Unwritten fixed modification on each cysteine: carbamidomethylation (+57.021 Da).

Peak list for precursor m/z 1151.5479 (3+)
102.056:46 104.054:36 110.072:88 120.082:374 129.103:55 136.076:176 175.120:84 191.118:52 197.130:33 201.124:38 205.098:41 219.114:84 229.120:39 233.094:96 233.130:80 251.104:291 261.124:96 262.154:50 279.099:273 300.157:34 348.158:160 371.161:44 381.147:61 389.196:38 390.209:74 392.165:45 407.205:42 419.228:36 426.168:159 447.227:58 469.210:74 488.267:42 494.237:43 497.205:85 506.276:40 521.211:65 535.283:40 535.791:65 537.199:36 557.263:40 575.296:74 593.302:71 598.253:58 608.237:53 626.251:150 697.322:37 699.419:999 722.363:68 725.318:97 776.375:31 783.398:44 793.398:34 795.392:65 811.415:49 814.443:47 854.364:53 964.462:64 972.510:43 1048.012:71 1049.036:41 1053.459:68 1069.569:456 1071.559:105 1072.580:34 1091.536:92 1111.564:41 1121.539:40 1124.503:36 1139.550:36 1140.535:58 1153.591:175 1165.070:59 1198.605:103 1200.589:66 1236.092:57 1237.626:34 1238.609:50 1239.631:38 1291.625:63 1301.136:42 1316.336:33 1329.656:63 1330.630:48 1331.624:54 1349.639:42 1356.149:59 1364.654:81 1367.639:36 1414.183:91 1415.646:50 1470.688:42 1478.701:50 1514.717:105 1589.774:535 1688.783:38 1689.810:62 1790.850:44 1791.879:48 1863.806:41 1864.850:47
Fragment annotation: 175.12 = y1 +R | 262.15 = y2 +S | 390.21 = y3 +Q | 699.42 = y6 +PVL | 814.44 = y7 +D | 972.51 = y9 +SA | 1069.57 = y10 +P | 535.28 = y10 2+ | 1198.61 = y11 +E | 1329.66 = y12 +M | 1589.77 = y14 +PY | 795.39 = y14 2+ | 1048.01 = y19 2+ | 1091.54 = y20 2+ +S | 1165.07 = y21 2+ +F | 1200.59 = y22 2+ +A | 1236.09 = y23 2+ +A | 1364.65 = y25 2+ +EQ | 1414.18 = y26 2+ +V | 1478.70 = y27 2+ +E | 279.10 = b2 +N[Deamidated]Y | 426.17 = b3 +F | 497.21 = b4 +A | 626.25 = b5 +E | 725.32 = b6 +V | 854.36 = b7 +E | 1053.46 = b9 +QA | 1124.50 = b10 +A | 1291.63 = y24-NH3 2+ | 1356.15 = y25-NH3 2+ | 608.24 = b5-H2O | 251.10 = a2 | 469.21 = a4 | 598.25 = a5 | 697.32 = a6 | 191.12 = int FA-CO | 197.13 = int VP | 201.12 = int TV | 219.11 = int FA | 229.12 = int EV | 233.13 = int PY-CO | 261.12 = int PY | 300.16 = int AEV | 348.16 = int FAE | 371.16 = int PSAD | 392.17 = int PYM | 407.21 = int PAHT | 447.23 = int FAEV | 506.28 = int PAHTV | 521.21 = int PYME | 102.06 = imm E | 104.05 = imm M | 110.07 = imm H | 120.08 = imm F | 136.08 = imm Y
Rank 1: N[Deamidated]YFAEVEQAAFSPAHTVPYMEPSADPVLQSR (very strong, 98%)
Modified residues: deamidation on N1
Molecular formula: C155H226N38O50S
Monoisotopic mass: 3451.6031 Da
Cleavages seen: 21 of 30
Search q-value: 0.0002
From protein: Peroxisomal catalase (CAT1, O13289)
Residues: 302-332
Stretches of unproven order: N1-Y2, P13-V17, P18-Y19, S23-A24, P26-L28

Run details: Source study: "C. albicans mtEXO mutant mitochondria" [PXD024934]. Taxonomy: Candida albicans. The sample: material: isolated mitochondria; extract: FASP trypsin digest. Proteins were subjected to digestion with trypsin. These are HCD spectra acquired on LTQ Orbitrap Elite.